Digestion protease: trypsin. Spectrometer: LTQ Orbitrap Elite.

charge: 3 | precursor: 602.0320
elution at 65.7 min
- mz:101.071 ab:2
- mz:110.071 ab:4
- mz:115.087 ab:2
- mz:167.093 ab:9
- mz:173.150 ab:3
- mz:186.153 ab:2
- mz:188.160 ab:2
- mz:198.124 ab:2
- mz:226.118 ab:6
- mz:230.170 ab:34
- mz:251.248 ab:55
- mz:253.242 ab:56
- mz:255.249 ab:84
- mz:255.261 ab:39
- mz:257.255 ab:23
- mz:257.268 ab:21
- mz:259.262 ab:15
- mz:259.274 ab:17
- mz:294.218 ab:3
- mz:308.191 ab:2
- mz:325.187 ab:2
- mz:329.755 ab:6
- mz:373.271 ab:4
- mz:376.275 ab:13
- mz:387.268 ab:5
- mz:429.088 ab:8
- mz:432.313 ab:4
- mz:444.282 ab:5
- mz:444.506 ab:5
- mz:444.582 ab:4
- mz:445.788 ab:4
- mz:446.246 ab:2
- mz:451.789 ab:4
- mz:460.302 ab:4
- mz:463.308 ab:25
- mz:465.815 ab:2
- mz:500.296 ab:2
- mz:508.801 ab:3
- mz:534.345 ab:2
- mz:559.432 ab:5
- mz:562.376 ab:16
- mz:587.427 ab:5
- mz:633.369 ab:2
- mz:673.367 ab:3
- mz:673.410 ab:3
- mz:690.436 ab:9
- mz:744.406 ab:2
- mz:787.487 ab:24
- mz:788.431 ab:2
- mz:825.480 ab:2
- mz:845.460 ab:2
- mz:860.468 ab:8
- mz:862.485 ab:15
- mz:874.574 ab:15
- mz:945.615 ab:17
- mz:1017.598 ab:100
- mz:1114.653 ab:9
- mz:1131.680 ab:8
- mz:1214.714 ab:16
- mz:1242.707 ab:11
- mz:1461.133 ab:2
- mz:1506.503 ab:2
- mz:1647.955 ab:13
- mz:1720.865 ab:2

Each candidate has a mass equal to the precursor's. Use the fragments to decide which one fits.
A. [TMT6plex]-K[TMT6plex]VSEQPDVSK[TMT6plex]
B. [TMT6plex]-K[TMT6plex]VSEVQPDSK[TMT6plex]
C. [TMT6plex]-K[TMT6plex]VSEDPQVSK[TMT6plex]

[TMT6plex]-K[TMT6plex]VSEDPQVSK[TMT6plex], option C.

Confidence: high, 99%
Fragment matches:
- 101.07: Q immonium
- 230.17: tag ion
- 294.22: b1++
- 325.19: internal PQV
- 376.28: y1
- 387.27: b3++
- 451.79: b4++
- 463.31: y2
- 500.30: b5-H2O++
- 559.43: a1
- 562.38: y3
- 587.43: b1
- 673.41: y4-NH3
- 690.44: y4
- 787.49: y5
- 1017.60: b5
- 1114.65: b6
- 1214.71: a7
- 1242.71: b7